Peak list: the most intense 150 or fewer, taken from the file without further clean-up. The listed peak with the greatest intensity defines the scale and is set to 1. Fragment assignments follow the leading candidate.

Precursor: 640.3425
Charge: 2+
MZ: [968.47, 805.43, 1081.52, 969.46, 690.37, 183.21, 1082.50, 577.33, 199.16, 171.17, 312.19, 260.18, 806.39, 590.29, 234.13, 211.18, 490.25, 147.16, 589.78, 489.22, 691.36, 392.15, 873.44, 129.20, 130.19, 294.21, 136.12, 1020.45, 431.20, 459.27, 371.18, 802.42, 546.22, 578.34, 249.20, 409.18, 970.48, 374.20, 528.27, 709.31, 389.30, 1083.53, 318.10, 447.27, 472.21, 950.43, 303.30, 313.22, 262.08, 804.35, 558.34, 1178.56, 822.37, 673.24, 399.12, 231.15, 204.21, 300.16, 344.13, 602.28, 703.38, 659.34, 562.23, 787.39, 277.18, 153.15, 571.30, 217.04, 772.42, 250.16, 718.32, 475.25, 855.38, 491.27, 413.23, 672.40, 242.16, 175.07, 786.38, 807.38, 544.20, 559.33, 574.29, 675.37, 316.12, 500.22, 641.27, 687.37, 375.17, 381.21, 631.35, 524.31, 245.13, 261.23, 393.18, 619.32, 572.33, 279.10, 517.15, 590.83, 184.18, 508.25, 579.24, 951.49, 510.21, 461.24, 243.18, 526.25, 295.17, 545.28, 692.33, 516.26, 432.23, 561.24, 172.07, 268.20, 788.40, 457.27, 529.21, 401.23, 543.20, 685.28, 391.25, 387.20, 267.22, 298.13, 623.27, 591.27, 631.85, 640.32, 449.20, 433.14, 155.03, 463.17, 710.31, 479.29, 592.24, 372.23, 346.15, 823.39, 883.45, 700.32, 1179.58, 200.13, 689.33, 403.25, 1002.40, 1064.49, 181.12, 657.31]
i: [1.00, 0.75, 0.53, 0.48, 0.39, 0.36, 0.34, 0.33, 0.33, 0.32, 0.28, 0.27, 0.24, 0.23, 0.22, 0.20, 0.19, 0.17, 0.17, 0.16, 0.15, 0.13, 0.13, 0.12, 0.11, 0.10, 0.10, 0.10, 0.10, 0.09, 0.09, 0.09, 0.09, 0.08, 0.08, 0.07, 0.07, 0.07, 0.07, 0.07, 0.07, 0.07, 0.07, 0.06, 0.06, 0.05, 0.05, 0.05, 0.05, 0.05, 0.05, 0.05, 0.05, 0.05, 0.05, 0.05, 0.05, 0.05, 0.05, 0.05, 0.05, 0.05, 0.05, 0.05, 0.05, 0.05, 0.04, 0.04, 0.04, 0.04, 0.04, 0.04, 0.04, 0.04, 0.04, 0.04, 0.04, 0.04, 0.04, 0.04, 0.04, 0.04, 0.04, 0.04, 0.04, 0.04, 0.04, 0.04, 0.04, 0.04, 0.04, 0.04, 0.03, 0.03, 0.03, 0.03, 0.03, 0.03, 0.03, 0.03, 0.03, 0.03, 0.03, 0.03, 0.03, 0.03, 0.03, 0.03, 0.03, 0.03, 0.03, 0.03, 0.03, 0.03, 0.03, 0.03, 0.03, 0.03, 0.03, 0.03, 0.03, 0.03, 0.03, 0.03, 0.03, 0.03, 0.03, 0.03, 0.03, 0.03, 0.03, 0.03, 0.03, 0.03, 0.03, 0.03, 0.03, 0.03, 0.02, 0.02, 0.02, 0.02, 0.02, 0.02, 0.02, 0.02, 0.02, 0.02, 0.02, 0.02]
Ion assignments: 147.16: y1, 260.18: y2, 389.30: y3, 490.25: y4, 577.33: y5, 690.37: y6, 805.43: y7, 968.47: y8, 1081.52: y9, 589.78: y10 2+, 199.16: b2, 312.19: b3, 475.25: b4, 590.29: b5, 703.38: b6, 1020.45: b9, 242.16: y2-H2O, 371.18: y3-H2O, 672.40: y6-H2O, 787.39: y7-H2O, 950.43: y8-H2O, 181.12: b2-H2O, 294.21: b3-H2O, 457.27: b4-H2O, 772.42: b7-H2O, 873.44: b8-H2O, 171.17: a2, 447.27: a4, 136.12: imm(Y), 491.27: y4 M+1, 578.34: y5 M+1, 691.36: y6 M+1, 806.39: y7 M+1, 969.46: y8 M+1, 1082.50: y9 M+1
Leading candidate: TPLYDLSTELK [very high, 99%]
Modified residues: none | Calculated monoisotopic mass: 1278.6707 Da | Intensity explained: 57% | Bonds covered: 10 of 10 | Protein match: Aminomethyltransferase (gcvT, Q113P0) | Taxon: Trichodesmium erythraeum | Precursor neutral mass: 1278.670 Da

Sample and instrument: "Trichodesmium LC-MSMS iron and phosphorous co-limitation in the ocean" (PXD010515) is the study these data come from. The sample analysed here came from Trichodesmium erythraeum IMS101. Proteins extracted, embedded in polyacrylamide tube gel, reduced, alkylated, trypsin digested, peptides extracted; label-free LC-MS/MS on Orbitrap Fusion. Sample details: strain: IMS101. The digestion used trypsin. The spectra were recorded on Orbitrap Fusion. Fragment tolerance: 0.5 m/z.